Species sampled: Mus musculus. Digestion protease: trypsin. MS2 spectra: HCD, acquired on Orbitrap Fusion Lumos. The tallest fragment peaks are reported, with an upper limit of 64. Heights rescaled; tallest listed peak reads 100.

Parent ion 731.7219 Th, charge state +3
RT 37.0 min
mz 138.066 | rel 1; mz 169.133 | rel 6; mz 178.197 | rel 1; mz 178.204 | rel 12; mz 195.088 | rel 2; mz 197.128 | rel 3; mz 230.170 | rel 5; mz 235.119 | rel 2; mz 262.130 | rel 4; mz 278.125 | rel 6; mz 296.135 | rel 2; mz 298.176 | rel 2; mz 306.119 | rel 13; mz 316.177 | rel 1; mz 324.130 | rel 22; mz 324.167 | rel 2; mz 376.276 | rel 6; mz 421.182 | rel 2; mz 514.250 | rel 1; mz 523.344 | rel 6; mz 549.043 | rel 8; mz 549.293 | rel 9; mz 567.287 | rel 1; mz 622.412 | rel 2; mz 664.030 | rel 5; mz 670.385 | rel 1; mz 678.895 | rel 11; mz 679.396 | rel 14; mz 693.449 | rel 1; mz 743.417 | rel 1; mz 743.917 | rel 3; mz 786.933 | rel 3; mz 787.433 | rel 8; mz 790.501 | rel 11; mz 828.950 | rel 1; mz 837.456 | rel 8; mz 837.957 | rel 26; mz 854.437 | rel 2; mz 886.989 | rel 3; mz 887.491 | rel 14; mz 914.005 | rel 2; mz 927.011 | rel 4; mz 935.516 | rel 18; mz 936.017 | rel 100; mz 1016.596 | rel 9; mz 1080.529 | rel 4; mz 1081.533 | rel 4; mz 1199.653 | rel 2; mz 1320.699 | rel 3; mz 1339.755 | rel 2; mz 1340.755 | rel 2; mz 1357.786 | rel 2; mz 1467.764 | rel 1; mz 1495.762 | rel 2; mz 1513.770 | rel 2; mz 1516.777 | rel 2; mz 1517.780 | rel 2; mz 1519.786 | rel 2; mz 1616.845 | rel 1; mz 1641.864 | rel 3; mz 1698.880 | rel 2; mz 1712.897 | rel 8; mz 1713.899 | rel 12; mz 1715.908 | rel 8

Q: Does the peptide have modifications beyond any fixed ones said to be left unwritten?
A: Yes, it carries a TMT 6/10/11-plex tag on K18.

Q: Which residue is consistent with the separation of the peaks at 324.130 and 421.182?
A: The gap equals 97.052 and corresponds to proline (P), which has a residue mass of 97.053.

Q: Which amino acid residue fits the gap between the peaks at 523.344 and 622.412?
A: The gap is 99.068, which matches valine (V), residue mass 99.068.

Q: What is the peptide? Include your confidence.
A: EGHPVTSEPSRPEPAVFK(+229.16)
Reliability: 99%

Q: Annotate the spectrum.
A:
mz,ion
230.170,cleaved tag
296.135,a3+
298.176,internal-PVT
306.119,b3-H2O+
324.130,b3+
376.276,y1+
421.182,b4+
514.250,internal-PVTSE
523.344,y2+
567.287,internal-PSRPE
622.412,y3+
670.385,y10-NH3++
678.895,y10++
679.396,y10++ 13C
693.449,y4+
743.417,y11++
786.933,y12++
790.501,y5+
828.950,y13-NH3++
837.456,y13++
886.989,y14++
927.011,y15-NH3++
935.516,y15++
1016.596,y7+
1339.755,y10-NH3+
1340.755,y10-NH3+ 13C

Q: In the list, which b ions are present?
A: b3 and b4.

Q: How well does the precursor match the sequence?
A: m/z calculated: 731.7216. Resulting error: +0.5 ppm.

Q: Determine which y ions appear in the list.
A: y1, y2, y3, y4, y5, y7, y10, y11, y12, y13, y14 and y15.

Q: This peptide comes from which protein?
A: Thiosulfate sulfurtransferase (Tst, P52196), residues 137 to 154.